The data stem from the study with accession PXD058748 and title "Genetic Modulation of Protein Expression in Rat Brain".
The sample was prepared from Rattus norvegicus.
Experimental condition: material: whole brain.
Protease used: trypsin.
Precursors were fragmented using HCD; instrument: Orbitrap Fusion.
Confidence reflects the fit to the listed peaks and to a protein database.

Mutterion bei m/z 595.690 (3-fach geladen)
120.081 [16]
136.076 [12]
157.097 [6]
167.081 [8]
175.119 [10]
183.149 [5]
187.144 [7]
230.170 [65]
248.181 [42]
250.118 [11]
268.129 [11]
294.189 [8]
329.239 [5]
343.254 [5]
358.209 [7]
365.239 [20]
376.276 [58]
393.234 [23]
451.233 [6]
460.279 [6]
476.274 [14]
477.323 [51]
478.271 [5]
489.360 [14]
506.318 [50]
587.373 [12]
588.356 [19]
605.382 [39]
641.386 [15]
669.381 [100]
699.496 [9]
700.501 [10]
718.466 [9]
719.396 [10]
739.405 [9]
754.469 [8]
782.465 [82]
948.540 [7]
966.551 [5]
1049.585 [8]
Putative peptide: (+229.16)-YLYLPSTLQTK(+229.16) - 99%
Backbone bonds with an ion: 9 of 10 | Species: Rattus norvegicus | Neutral mass: 1784.048 Da
Fragment matches: 136.076 immonium Y; 230.170 cleaved tag; 294.189 y3-H2O^2; 365.239 a1; 376.276 y1; 393.234 b1; 477.323 y2; 506.318 b2; 587.373 y3-H2O; 588.356 y3-NH3; 605.382 y3; 641.386 a3; 669.381 b3; 718.466 y4; 754.469 a4; 782.465 b4; 948.540 b6-H2O; 966.551 b6; 1049.585 b7-H2O